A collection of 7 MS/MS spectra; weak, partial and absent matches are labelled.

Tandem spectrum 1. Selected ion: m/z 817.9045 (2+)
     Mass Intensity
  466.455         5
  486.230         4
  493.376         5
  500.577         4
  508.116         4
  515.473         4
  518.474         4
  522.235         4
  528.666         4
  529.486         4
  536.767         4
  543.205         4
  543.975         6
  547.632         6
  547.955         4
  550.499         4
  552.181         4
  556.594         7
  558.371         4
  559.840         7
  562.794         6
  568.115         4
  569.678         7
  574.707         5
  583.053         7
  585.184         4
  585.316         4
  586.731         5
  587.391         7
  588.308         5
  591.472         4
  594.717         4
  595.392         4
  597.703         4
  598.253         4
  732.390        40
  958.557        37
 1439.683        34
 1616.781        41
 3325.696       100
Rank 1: EVMSDDNKEVLDIK (60%)
Annotation: 958.557 -> y8

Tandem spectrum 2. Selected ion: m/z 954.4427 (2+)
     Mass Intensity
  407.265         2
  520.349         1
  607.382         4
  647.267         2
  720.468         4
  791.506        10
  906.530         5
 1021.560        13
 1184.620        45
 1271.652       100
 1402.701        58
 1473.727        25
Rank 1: DGDFAMSYDDALSIFLK (99%)
Modifications: none | Backbone bonds with an ion: 11 of 16 | Protein match: Peroxiredoxin (cotE, Q18BV5)
Annotation: 407.265 -> y3, 520.349 -> y4, 607.382 -> y5, 720.468 -> y6, 791.506 -> y7, 906.530 -> y8, 1021.560 -> y9, 1184.620 -> y10, 1271.652 -> y11, 1402.701 -> y12, 1473.727 -> y13

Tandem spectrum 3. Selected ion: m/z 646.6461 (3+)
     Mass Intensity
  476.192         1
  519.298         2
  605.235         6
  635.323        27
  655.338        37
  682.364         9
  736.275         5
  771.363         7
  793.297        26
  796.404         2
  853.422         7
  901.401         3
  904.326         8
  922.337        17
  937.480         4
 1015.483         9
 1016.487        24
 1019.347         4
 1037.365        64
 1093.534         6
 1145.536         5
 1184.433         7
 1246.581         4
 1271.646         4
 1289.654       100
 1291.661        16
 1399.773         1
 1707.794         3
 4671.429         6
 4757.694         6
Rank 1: MVYALNTEYGNPSSVHR (90%)
Modifications: none | Backbone bonds with an ion: 7 of 16 | Protein match: Cysteine desulfurase (iscS1, Q189U9)
Annotation: 682.364 -> y6, 796.404 -> y7, 853.422 -> y8, 1016.487 -> y9, 1145.536 -> y10, 1246.581 -> y11, 1707.794 -> y15

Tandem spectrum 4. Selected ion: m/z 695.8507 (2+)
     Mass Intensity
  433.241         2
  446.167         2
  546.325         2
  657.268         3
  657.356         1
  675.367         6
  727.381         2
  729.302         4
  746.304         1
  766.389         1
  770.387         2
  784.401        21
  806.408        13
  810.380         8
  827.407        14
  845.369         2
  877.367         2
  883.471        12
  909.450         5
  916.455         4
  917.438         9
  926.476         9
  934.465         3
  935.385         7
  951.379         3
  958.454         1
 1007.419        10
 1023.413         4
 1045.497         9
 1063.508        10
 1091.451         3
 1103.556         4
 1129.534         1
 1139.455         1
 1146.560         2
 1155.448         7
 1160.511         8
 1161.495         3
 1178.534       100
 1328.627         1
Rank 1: VIDEQMEITQGK (99%)
Modifications: none | Backbone bonds with an ion: 7 of 11 | Protein match: Peptidase, M16 family (CD630_26610, Q182Z5)
Annotation: 433.241 -> y4, 546.325 -> y5, 675.367 -> y6, 806.408 -> y7, 934.465 -> y8, 1063.508 -> y9, 1178.534 -> y10, 845.369 -> b7, 958.454 -> b8, 657.356 -> y6-H2O, 916.455 -> y8-H2O, 917.438 -> y8-NH3, 1045.497 -> y9-H2O

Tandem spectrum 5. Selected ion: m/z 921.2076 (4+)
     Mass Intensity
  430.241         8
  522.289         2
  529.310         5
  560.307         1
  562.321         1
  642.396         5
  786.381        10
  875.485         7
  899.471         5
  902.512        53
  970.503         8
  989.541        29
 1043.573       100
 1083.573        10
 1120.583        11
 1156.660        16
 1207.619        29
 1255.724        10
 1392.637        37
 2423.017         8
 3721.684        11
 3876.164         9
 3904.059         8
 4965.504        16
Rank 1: SVSMASQLIALGDADIMLVGGAENMSMSPYLVPSAR (60%)
Annotation: 430.241 -> y4, 529.310 -> y5, 642.396 -> y6, 902.512 -> y8, 989.541 -> y9, 1120.583 -> y10, 1207.619 -> y11, 786.381 -> b8-H2O, 899.471 -> b9-H2O, 970.503 -> b10-H2O

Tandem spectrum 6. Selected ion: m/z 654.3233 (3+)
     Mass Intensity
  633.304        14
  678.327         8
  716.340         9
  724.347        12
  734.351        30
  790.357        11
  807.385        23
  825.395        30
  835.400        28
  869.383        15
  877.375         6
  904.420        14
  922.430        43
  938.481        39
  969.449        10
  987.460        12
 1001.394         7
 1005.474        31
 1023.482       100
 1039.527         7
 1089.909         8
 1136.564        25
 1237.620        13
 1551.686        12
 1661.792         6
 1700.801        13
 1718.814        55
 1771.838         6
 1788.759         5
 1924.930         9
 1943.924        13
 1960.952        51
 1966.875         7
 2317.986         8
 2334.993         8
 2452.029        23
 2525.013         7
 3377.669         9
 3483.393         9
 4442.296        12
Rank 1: NKGYNFTITSTTAYDHK (99%)
Modifications: none | Backbone bonds with an ion: 9 of 16 | Protein match: Spore cortex-lytic enzyme pre-pro-form (sleC, Q188Z5)
Annotation: 633.304 -> y5, 734.351 -> y6, 835.400 -> y7, 922.430 -> y8, 1023.482 -> y9, 1136.564 -> y10, 1237.620 -> y11, 1661.792 -> y14, 1718.814 -> y15, 724.347 -> b6, 825.395 -> b7, 938.481 -> b8, 1039.527 -> b9, 716.340 -> y6-H2O, 904.420 -> y8-H2O, 1005.474 -> y9-H2O, 1700.801 -> y15-H2O, 807.385 -> b7-H2O, 1960.952 -> p

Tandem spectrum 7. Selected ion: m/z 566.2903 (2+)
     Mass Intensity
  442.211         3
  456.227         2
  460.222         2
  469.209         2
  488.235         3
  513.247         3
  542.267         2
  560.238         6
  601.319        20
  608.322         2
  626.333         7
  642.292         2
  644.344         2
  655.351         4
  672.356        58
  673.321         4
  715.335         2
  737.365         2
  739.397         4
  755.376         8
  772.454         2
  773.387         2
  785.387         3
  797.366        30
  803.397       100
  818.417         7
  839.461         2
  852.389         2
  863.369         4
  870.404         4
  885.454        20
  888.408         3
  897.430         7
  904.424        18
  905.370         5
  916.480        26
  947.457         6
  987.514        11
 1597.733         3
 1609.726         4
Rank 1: GSALMALEDPK (99%)
Modifications: none | Backbone bonds with an ion: 8 of 10 | Protein match: Elongation factor Tu (tuf1, Q18CE4)
Annotation: 488.235 -> y4, 601.319 -> y5, 672.356 -> y6, 803.397 -> y7, 916.480 -> y8, 987.514 -> y9, 460.222 -> b5, 644.344 -> b7, 773.387 -> b8, 888.408 -> b9, 785.387 -> y7-H2O, 442.211 -> b5-H2O, 513.247 -> b6-H2O, 626.333 -> b7-H2O, 755.376 -> b8-H2O, 870.404 -> b9-H2O

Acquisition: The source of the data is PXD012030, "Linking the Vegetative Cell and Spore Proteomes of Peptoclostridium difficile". The material is from Clostridioides difficile 630. The study compares the proteomes of Peptoclostridium difficile vegetative cells and spores. 15N-labelled vegetative cells are mixed with unlabelled spores for relative quantification of proteins shared or specific to each cell form. The sample: strain: 630; method: 15N metabolic labelling; ZIC-HILIC fractionation; nanoLC FT-ICR MS/MS. The digest was prepared with trypsin.